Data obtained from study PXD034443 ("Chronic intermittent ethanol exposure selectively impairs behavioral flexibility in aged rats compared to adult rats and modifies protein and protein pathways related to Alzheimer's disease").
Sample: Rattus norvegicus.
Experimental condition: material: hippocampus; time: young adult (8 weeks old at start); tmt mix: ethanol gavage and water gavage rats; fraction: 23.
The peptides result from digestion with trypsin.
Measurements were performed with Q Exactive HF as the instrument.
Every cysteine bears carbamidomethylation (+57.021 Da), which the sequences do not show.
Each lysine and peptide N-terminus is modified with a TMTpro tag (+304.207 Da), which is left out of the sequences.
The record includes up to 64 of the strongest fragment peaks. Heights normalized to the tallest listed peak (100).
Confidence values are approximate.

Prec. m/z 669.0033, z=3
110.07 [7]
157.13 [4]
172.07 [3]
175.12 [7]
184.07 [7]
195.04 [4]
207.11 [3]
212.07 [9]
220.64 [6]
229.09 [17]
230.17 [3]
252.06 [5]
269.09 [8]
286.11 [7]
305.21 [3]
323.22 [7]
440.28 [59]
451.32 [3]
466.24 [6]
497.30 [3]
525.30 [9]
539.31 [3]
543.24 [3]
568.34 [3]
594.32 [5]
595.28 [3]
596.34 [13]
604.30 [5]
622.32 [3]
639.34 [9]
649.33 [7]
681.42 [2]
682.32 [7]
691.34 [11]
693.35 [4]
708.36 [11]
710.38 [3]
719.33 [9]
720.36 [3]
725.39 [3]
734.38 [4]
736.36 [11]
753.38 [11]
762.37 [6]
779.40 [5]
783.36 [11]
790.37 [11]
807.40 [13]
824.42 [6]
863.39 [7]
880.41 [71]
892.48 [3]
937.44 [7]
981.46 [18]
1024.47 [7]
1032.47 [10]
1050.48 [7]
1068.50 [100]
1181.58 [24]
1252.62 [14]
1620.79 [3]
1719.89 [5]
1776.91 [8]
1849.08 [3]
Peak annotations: 175.12 = y1 +R, 466.24 = y3 +QY, 595.28 = y4 +E, 682.32 = y5 +S, 783.36 = y6 +T, 880.41 = y7 +P, 981.46 = y8 +T, 1068.50 = y9 +S, 1181.58 = y10 +I, 1252.62 = y11 +A, 753.38 = b4, 824.42 = b5 +A, 863.39 = y7-NH3, 1050.48 = y9-H2O, 736.36 = b4-NH3, 807.40 = b5-NH3, 725.39 = a4, 172.07 = internal-NG, 543.24 = internal-PTSEQ, 305.21 = tag ion
Top hit: NNGYAISTPTSEQYR (prob. 99%)
Chemical formula: C80[13C]7H134N22[15N]2O30; Error: +0.4 ppm; Explained intensity: 50%; Bonds covered: 10 of 14; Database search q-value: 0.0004; Protein: 2-oxoisovalerate dehydrogenase subunit alpha, mitochondrial (Bckdha, P11960); Location: 262-276; Organism: Rattus norvegicus; Measured neutral mass: 2003.988 Da